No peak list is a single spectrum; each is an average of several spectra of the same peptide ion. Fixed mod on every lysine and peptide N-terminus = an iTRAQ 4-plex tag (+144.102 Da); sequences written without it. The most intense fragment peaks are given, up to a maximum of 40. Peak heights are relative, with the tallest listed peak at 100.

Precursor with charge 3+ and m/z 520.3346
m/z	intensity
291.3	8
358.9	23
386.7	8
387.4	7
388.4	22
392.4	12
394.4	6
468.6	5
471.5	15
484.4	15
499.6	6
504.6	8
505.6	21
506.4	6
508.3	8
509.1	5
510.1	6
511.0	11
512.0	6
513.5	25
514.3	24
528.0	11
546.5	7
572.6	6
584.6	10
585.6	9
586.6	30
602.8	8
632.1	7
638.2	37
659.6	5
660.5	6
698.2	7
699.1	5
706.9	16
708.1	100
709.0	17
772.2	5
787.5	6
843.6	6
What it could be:
#1 LKADAPGLITK (99%)
Modifications: only the fixed ones | Formula: C63[13C]9H127N16[15N]3O18 | Theoretical neutral mass: 1557.9819 Da | Explained intensity: 24% | Backbone bonds with an ion: 5 of 10 | Species: Arabidopsis thaliana | Order not shown by the fragments: L1-D4, P6-L8
Assignments: y1 291.3, b4++ 358.9, y2 392.4, b5++ 394.4, y3 505.6, y3 iso1 506.4, b2-NH3 513.5, b8++ 528.0, b9++ or b3-NH3 584.6, b5 787.5, y7 843.6

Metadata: Species of origin: Arabidopsis thaliana. Fragmentation type: CID. Fragment m/z values are accurate only to about 0.5.